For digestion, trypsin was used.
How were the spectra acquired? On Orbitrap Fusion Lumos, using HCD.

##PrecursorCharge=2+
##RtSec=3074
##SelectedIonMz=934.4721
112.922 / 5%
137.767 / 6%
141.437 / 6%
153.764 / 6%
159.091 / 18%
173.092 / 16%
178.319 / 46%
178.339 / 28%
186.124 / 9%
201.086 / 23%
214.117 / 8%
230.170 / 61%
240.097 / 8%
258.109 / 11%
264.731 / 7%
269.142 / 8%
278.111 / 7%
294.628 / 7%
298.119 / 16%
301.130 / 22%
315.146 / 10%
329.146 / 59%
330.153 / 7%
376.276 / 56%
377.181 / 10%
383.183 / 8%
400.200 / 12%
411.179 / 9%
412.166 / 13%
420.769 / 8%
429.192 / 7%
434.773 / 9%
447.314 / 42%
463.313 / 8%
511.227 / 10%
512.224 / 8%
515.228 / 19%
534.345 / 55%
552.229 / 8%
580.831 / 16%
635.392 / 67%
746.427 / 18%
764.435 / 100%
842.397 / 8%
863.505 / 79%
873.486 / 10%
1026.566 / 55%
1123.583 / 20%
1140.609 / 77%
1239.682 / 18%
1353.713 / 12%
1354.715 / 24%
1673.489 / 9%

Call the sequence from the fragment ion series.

Precursor: m/z 934.4721; charge: 2+; neutral mass: 1866.930 Da.

From the C-terminus, the y series, with water plus one proton (19.018) as its origin:
y1 376.276: +357.258 = K(+229.16)
y2 447.314: +71.038 = A
y3 534.345: +87.031 = S
y4 635.392: +101.047 = T
y5 764.435: +129.043 = E
y6 863.505: +99.070 = V
y7 1026.566: +163.061 = Y
y8 1140.609: +114.043 = N
y9 1239.682: +99.073 = V
y10 1353.713: +114.031 = N
Last y ion to MH+: 514.22 = an open gap

Starting from a proton (1.007), the b series reads from the N-terminus:
b2 201.086: +200.079 = a gap (could be A + E, in either order)
b3 329.146: +128.060 = Q
b4 515.228: +186.082 = W

From these steps alone: [200.079]QWNVNYVETSAK[TMT6plex].

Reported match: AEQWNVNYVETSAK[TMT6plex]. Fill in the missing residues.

Gap 200.079 -> AE (200.080)
The peptide's calculated mass is 1866.931 Da.

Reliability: 0.99
Fragment annotation: [(376.276, "y1"), (447.314, "y2"), (534.345, "y3"), (635.392, "y4"), (764.435, "y5"), (863.505, "y6"), (1026.566, "y7"), (1140.609, "y8"), (1239.682, "y9"), (1353.713, "y10"), (201.086, "b2"), (329.146, "b3"), (515.228, "b4"), (746.427, "y5-18"), (1123.583, "y8-17"), (173.092, "a2"), (186.124, "NV-28 internal"), (214.117, "NV internal"), (240.097, "EQ-18 internal"), (258.109, "EQ internal"), (278.111, "NY internal"), (301.130, "WN internal"), (315.146, "QW internal"), (377.181, "VNY internal"), (400.200, "WNV internal"), (159.091, "imm(W)"), (230.170, "tag ion")]